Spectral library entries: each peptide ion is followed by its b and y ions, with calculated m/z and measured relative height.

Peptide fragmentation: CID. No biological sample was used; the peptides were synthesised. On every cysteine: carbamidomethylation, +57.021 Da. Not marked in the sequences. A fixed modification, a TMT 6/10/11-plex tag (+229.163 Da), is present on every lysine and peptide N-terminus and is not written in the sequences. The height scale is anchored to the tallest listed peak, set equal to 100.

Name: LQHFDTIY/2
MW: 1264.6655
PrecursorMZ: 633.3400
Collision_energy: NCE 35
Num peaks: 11
295.165 2 y2
378.224 6 b4(2+)
435.737 37 b5(2+)
471.313 6 b2
486.261 100 b6(2+)
511.240 4 y4
542.803 67 b7(2+)
608.372 15 b3
755.440 10 b4
870.467 10 b5
971.515 6 b6

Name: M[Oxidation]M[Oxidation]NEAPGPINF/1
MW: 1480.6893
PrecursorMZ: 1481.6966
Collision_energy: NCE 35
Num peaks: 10
638.284 5 b3
644.340 28 y6
715.377 8 y7
767.327 26 b4
838.364 100 b5
935.416 2 b6
992.438 11 b7
1105.498 2 y10
1202.575 31 b9
1316.618 29 b10

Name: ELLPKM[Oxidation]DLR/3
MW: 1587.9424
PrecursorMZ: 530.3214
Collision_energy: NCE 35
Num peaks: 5
175.119 1 y1
288.203 48 y2
585.381 1 b3
651.381 100 b7(2+)
707.923 2 b8(2+)

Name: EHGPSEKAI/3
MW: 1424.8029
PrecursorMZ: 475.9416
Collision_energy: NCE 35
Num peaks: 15
248.639 15 b2(2+)
277.150 15 b3(2+)
325.677 15 b4(2+)
359.213 15 b1
369.193 15 b5(2+)
433.714 60 b6(2+)
437.266 65 y6(2+)
465.777 45 y7(2+)
496.272 100 b2
553.293 60 b3
560.397 35 y3
612.343 10 b7(2+)
647.861 10 b8(2+)
689.440 20 y4
776.472 20 y5

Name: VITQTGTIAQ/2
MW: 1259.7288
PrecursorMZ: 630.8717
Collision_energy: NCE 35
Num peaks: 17
218.114 35 y2
329.239 3 b1
331.198 4 y3
432.245 3 y4
442.323 14 b2
489.267 3 y5
543.370 4 b3
590.314 13 y6
671.429 17 b4
718.373 3 y7
772.477 8 b5
819.421 6 y8
829.498 4 b6
930.546 20 b7
932.505 4 y9
1043.630 100 b8
1114.667 52 b9

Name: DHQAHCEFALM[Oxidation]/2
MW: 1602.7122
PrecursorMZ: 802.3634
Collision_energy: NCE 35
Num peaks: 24
279.137 2 y2
345.197 6 b1
350.174 1 y3
409.709 1 b5(2+)
482.256 2 b2
489.724 3 b6(2+)
497.243 2 y4
554.246 11 b7(2+)
610.315 5 b3
626.285 2 y5
627.780 23 b8(2+)
663.298 100 b9(2+)
681.352 8 b4
719.840 66 b10(2+)
786.316 6 y6
818.411 9 b5
923.375 4 y7
978.441 3 b6
994.412 2 y8
1107.484 6 b7
1254.552 4 b8
1259.530 4 y10
1325.589 4 b9
1438.673 1 b10

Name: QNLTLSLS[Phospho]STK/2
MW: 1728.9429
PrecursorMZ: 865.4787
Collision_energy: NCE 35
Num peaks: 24
358.229 10 b1
376.276 59 y1
466.239 4 y6(2+)
472.272 23 b2
477.323 14 y2
522.781 5 y7(2+)
564.355 51 y3
573.304 2 y8(2+)
585.356 25 b3
629.846 8 y9(2+)
686.403 29 b4
731.354 31 y4
799.488 64 b5
844.438 100 y5
886.520 21 b6
931.470 30 y6
999.604 22 b7
1044.554 8 y7
1145.602 8 y8
1166.602 7 b8
1253.634 7 b9
1258.686 7 y9
1354.682 17 b10
1372.729 7 y10

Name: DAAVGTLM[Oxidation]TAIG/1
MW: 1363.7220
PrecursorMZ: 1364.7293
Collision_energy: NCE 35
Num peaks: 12
416.234 5 b2
487.271 14 b3
586.340 21 b4
643.361 9 b5
744.409 18 b6
857.493 36 b7
878.465 2 y9
1004.528 22 b8
1020.539 2 y11
1105.576 20 b9
1176.613 55 b10
1289.697 100 b11

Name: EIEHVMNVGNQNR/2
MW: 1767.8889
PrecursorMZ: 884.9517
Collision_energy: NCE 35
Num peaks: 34
289.162 2 y2
359.213 56 b1
417.220 2 y3
466.722 2 y8(2+)
472.297 31 b2
484.757 2 b6(2+)
531.263 4 y4
541.779 18 b7(2+)
584.786 7 y10(2+)
588.285 47 y5
591.313 11 b8(2+)
601.339 93 b3
619.824 7 b9(2+)
649.307 4 y11(2+)
676.845 9 b10(2+)
687.353 22 y6
705.849 11 y12(2+)
738.398 78 b4
740.874 4 b11(2+)
797.896 29 b12(2+)
801.396 31 y7
837.467 64 b5
932.437 96 y8
968.507 38 b6
1031.505 47 y9
1082.550 27 b7
1168.564 100 y10
1181.619 33 b8
1238.640 11 b9
1297.607 56 y11
1352.683 11 b10
1410.691 51 y12
1480.742 4 b11
1594.785 24 b12

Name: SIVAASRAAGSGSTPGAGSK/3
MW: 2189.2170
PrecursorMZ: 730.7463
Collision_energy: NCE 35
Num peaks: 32
317.202 12 b1
373.224 12 y6(2+)
376.276 25 y1
430.286 12 b2
463.308 12 y2
520.329 38 y3
529.355 25 b3
567.801 12 y11(2+)
591.366 25 y4
600.392 25 b4
600.849 12 b11(2+)
603.320 12 y12(2+)
629.359 12 b12(2+)
638.838 12 y13(2+)
648.388 25 y5
671.429 25 b5
672.875 50 b13(2+)
716.889 50 y14(2+)
723.399 38 b14(2+)
745.441 100 y6
758.461 12 b6
760.405 12 y15(2+)
795.924 25 y16(2+)
831.442 38 y17(2+)
835.955 25 b17(2+)
864.466 25 b18(2+)
880.976 50 y18(2+)
907.982 38 b19(2+)
933.520 12 y8
937.518 38 y19(2+)
985.599 12 b8
1445.791 12 b14

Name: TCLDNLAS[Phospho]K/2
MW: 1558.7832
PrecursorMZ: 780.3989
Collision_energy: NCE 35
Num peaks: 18
331.218 5 b1
376.276 52 y1
491.249 8 b2
535.278 7 y7(2+)
543.274 8 y2
604.333 16 b3
614.311 4 y3
615.294 6 y8(2+)
719.360 100 b4
727.395 7 y4
833.402 11 b5
841.438 44 y5
946.487 10 b6
956.465 7 y6
1017.524 18 b7
1069.549 6 y7
1184.522 5 b8
1229.580 3 y8